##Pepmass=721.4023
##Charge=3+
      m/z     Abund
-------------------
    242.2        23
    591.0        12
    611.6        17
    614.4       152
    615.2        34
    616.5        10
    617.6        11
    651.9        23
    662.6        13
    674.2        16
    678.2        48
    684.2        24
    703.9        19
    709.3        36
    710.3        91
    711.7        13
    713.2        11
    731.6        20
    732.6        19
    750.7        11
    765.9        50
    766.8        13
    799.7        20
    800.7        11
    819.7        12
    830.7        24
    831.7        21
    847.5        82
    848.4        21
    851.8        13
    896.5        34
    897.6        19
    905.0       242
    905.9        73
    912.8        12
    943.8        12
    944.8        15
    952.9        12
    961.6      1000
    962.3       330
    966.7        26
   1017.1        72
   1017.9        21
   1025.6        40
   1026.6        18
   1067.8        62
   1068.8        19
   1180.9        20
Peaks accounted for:
y9 1025.6
y11++ 651.9
y12++ 709.3
y13++ 765.9
b2 242.2
y9 M+1 1026.6
Match: LQLDYLDLYLIHFPVATK, probability 0.90
Precursor mass error: +1.3 ppm
Explained intensity: 7%
Bond coverage: 5 of 17
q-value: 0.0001
Neutral mass: 2161.185 Da
Order not shown by the fragments: L1-Q2, L3-Y5, L8-Y9, L10-K18

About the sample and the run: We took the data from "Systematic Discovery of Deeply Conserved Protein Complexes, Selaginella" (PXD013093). Sample: Selaginella moellendorffii. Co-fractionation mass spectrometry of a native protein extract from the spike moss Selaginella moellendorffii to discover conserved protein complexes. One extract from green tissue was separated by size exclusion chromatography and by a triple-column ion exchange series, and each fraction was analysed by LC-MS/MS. Sample conditions: run type: fraction series; material: green tissue; extract: native protein extract, size exclusion chromatography; fraction: SEC fraction 26. The peptides come from proteins digested with trypsin. Measured on Orbitrap Fusion Lumos. MS2 resolution: low (0.5 m/z tolerance).